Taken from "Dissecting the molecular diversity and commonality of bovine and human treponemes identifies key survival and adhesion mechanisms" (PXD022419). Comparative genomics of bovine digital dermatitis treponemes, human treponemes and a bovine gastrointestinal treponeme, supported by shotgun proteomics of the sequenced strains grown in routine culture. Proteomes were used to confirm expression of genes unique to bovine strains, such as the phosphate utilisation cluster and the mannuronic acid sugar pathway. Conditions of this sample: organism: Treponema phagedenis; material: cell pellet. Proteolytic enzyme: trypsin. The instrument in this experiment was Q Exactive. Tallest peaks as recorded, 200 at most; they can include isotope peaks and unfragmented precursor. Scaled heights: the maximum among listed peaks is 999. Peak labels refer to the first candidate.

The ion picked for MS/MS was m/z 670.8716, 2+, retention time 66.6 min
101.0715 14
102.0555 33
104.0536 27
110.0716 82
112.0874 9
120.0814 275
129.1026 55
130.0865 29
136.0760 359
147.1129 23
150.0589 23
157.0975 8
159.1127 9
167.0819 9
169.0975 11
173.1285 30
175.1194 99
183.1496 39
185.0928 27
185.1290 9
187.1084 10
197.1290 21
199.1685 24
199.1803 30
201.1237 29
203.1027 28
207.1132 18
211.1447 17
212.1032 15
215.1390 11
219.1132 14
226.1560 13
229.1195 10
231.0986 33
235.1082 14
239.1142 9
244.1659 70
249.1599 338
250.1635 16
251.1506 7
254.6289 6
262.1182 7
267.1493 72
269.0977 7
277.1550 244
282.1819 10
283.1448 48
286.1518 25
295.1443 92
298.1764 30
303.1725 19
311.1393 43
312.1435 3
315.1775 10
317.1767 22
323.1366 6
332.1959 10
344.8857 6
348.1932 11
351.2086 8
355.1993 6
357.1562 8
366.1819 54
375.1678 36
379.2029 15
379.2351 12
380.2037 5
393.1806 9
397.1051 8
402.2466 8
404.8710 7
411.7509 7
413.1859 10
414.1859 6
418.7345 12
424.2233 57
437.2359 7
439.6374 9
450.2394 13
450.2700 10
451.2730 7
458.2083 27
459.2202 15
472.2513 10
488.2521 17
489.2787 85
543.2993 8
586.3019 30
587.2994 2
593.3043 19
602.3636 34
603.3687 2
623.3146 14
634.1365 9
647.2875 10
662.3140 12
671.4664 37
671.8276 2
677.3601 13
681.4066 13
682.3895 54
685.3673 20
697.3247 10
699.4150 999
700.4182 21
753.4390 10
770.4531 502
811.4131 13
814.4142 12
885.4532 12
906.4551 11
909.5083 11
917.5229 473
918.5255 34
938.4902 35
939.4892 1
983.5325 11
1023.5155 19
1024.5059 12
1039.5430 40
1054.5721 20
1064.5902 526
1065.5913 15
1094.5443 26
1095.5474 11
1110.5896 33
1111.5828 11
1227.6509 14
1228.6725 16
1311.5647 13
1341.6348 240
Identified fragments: 101.07 -> immonium Q, 112.09 -> immonium R-17, 120.08 -> immonium F, 136.08 -> immonium Y, 159.11 -> int. SV-28, 169.10 -> int. AP, 173.13 -> int. IS-28, 175.12 -> y1, 183.15 -> int. PI-28, 187.11 -> int. SV, 201.12 -> int. IS, 211.14 -> int. PI, 219.11 -> int. FA, 249.16 -> a2, 250.16 -> a2 M+1, 267.15 -> int. FF-28, 277.16 -> b2, 282.18 -> int. API, 283.14 -> int. YF-28, 286.15 -> y2-17, 295.14 -> int. FF, 298.18 -> int. PIS, 311.14 -> int. YF, 312.14 -> int. YF M+1, 366.18 -> int. FFA, 402.25 -> y3, 424.22 -> b3, 458.21 -> int. YFF, 472.25 -> y4-17, 489.28 -> y4, 602.36 -> y5, 603.37 -> y5 M+1, 681.41 -> y6-18, 682.39 -> y6-17, 699.42 -> y6, 700.42 -> y6 M+1, 770.45 -> y7, 917.52 -> y8, 918.53 -> y8 M+1, 1064.59 -> y9, 1065.59 -> y9 M+1, 1227.65 -> y10
Peptide call: LYFFAPISVQR
Probability: 99%
PTMs: none; Elemental formula: C66H97N15O15; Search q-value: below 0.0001; Source protein: Motility associated factor glycosyltransferase family protein (FUT82_10845, A0A0B7GQG1); Location: 125-135; Precursor neutral mass: 1339.729 Da; Order not fixed by the main ion series: V9-Q10